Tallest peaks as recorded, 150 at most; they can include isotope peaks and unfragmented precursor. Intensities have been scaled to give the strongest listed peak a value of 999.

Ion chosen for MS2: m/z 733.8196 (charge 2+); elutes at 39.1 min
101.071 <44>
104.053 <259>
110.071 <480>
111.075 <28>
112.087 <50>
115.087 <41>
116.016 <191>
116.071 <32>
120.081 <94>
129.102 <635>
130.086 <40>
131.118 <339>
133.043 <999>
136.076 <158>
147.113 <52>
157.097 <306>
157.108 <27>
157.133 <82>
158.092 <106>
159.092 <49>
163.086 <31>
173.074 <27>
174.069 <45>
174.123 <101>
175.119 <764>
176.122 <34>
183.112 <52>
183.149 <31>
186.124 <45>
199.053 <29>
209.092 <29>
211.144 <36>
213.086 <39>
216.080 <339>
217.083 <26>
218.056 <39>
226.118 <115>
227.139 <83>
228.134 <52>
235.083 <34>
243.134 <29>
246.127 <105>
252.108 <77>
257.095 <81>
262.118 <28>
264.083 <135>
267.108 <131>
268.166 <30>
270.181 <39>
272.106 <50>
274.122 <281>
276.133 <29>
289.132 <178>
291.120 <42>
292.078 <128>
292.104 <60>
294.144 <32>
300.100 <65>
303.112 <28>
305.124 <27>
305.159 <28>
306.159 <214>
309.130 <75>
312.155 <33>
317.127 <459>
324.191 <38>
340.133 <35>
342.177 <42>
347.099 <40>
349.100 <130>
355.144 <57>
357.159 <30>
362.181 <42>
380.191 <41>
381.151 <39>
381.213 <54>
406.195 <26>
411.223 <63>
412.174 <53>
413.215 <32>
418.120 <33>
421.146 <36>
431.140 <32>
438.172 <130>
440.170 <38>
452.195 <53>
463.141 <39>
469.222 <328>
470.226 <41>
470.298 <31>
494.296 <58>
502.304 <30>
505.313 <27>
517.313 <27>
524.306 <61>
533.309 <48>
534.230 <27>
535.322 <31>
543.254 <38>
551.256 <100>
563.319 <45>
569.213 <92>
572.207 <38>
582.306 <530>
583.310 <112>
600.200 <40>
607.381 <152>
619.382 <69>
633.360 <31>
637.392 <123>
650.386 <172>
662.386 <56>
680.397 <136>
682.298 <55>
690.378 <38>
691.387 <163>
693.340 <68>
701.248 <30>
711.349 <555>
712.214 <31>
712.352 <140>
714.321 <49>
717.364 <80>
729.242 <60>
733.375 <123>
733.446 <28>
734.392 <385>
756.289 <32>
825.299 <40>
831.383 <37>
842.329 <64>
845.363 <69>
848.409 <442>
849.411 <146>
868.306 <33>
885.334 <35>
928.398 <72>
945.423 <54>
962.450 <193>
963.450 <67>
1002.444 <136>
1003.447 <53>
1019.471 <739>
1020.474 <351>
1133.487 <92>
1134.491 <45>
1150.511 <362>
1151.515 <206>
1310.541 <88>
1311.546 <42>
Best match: [+43.0058]-LC[+57.0215]MGNHELYMR
Confidence: 0.99
Modifications: carbamylation on the N-terminus and carbamidomethylation on C2; Precursor error: -1.2 ppm; Intensity explained: 63%; Bond coverage: 10 of 10
Interpreted peaks:
104.053 imm. M
110.071 imm. H
111.075 imm. H M+1
112.087 imm. R-NH3
129.102 a(1)
133.043 imm. C(cam)
136.076 imm. Y
157.097 b(1)
157.108 y(1)-H2O
158.092 y(1)-NH3
175.119 y(1)
176.122 y(1) M+1
243.134 internal EL
252.108 internal NH
264.083 internal C[+57.0215]M-CO
267.108 internal HE
289.132 a(2)
292.078 internal C[+57.0215]M
303.112 internal MGN
306.159 y(2)
309.130 internal GNH
317.127 b(2)
349.100 internal C[+57.0215]MG
362.181 internal HEL-H2O
380.191 internal HEL
381.151 internal NHE
406.195 internal ELY
438.172 internal GNHE
440.170 internal MGNH
452.195 y(3)-NH3
463.141 internal C[+57.0215]MGN
469.222 y(3)
470.226 y(3) M+1
543.254 internal HELY
582.306 y(4)
583.310 y(4) M+1
693.340 y(5)-H2O
711.349 y(5)
712.352 y(5) M+1
756.289 b(6)
831.383 y(6)-NH3
848.409 y(6)
849.411 y(6) M+1
868.306 b(7)-NH3
885.334 b(7)
945.423 y(7)-NH3
962.450 y(7)
963.450 y(7) M+1
1002.444 y(8)-NH3
1003.447 y(8)-NH3 M+1
1019.471 y(8)
1020.474 y(8) M+1
1133.487 y(9)-NH3
1134.491 y(9)-NH3 M+1
1150.511 y(9)
1151.515 y(9) M+1
1310.541 y(10)
1311.546 y(10) M+1

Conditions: Taxon: Homo sapiens. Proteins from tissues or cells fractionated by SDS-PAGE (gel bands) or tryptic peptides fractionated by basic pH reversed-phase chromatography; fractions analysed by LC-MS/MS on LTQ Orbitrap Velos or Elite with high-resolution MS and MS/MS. The peptide ions were fragmented by HCD.